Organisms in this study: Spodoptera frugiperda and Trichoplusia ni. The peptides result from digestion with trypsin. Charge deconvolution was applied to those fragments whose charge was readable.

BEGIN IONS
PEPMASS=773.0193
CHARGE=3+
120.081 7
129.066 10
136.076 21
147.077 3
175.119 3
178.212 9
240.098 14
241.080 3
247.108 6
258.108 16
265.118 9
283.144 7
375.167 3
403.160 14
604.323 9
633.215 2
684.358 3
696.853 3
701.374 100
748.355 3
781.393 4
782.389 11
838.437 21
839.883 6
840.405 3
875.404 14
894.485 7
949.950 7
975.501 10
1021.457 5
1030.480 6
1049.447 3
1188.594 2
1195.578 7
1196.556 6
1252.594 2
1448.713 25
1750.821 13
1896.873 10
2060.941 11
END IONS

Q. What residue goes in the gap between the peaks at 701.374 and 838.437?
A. With a residue mass of 137.059, histidine (H) matches the gap of 137.063.

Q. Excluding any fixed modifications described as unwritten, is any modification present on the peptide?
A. No.

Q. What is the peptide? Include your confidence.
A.
* EQYFADDGPVGYHHPPNFAR	0.99

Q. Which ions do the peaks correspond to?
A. 701.374 [y6]; 1448.713 [y13]; 838.437 [y7]; 136.076 [immonium Y]; 258.108 [b2]; 403.160 [b3-H2O]; 240.098 [b2-H2O]; 875.404 [y16++]; 782.389 [y14++]; 1896.873 [y17]; 975.501 [y8]; 604.323 [y5]; 1195.578 [y10]; 120.081 [immonium F]; 1030.480 [y18++]; 839.883 [y15++]; 1021.457 [y18-H2O++]; 175.119 [y1]; 241.080 [b2-NH3]; 684.358 [y6-NH3]

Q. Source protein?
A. BAG domain-containing protein Samui isoform X1 (LOC113494748, A0A7E5VL35, Trichoplusia ni), residues 257 to 276.

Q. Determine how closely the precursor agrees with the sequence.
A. theoretical_mz=773.0189; error=+0.5 ppm.

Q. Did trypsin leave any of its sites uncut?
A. None.